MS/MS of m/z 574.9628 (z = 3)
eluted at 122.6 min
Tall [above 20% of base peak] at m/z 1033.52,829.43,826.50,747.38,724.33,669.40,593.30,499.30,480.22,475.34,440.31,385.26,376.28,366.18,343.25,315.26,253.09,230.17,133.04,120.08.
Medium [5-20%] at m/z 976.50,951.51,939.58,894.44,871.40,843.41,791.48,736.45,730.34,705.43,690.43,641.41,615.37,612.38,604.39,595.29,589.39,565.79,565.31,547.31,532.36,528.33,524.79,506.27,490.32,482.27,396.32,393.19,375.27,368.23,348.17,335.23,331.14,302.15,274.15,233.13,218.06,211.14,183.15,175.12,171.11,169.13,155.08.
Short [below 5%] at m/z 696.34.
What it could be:
1) DHINLPGFC[Carbamidomethyl]GLNPLR 99%
PTMs: carbamidomethylation on C9
Theoretical neutral mass: 1721.8672 Da
Mass error: -0.3 ppm
Intensity explained: 57%
Bonds covered: 12 of 14
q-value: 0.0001
Organism: Felis catus
Measured neutral mass: 1721.867 Da
Order taken from the database: D1-H2, P13-L14
Ion assignments:
120.08  imm(F)
133.04  imm(C(cam))
155.08  internal-PG
171.11  internal-GL
175.12  y1
183.15  internal-LP-28
211.14  internal-LP
218.06  internal-C[Carbamidomethyl]G
253.09  b2
302.15  internal-PGF
331.14  internal-C[Carbamidomethyl]GL
348.17  b3-18
366.18  b3
368.23  y3-17
385.26  y3
480.22  b4
482.27  y4-17
499.30  y4
565.31  a5
565.79  y10(2+)
593.30  b5
612.38  y5
669.40  y6
730.34  b7-17
747.38  b7
829.43  y7
894.44  b8
976.50  y8
1033.52  y9

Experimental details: In terms of species, the sample is from Felis catus. Sample conditions: material: kidney medulla. Protein digestion was performed with trypsin. Acquisition was done on Orbitrap Fusion Lumos.